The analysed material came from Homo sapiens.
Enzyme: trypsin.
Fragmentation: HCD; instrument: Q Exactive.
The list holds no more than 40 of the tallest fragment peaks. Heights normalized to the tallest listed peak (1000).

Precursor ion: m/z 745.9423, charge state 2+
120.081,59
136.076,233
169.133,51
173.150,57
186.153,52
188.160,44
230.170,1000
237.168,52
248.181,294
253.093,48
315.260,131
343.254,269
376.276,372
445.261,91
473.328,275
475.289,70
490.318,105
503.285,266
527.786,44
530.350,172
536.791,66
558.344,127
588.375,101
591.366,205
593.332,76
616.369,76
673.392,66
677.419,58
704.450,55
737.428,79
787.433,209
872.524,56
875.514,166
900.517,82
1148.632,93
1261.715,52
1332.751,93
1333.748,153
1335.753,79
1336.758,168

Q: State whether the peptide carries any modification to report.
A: Yes, list a TMT 6/10/11-plex tag on the N-terminus, carbamidomethylation on C2 and a TMT 6/10/11-plex tag on K9.

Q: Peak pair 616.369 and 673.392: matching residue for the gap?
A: The observed gap, 57.023, agrees with the residue mass of glycine (G), 57.021.

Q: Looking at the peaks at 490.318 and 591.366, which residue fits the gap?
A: The spacing of 101.048 matches threonine (T), whose residue mass is 101.048.

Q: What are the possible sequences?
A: {"[TMT6plex]-LC[Carbamidomethyl]IGNITNK[TMT6plex]": "99%"}

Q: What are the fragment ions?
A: 376.276 is y1, 490.318 is y2, 591.366 is y3, 704.450 is y4, 875.514 is y6, 1148.632 is y8, 343.254 is b1, 503.285 is b2, 616.369 is b3, 673.392 is b4, 787.433 is b5, 900.517 is b6, 315.260 is a1, 475.289 is a2, 588.375 is a3, 872.524 is a6, 737.428 is precursor-NH3²⁺, 230.170 is intact tag

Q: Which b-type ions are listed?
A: b1, b2, b3, b4, b5 and b6.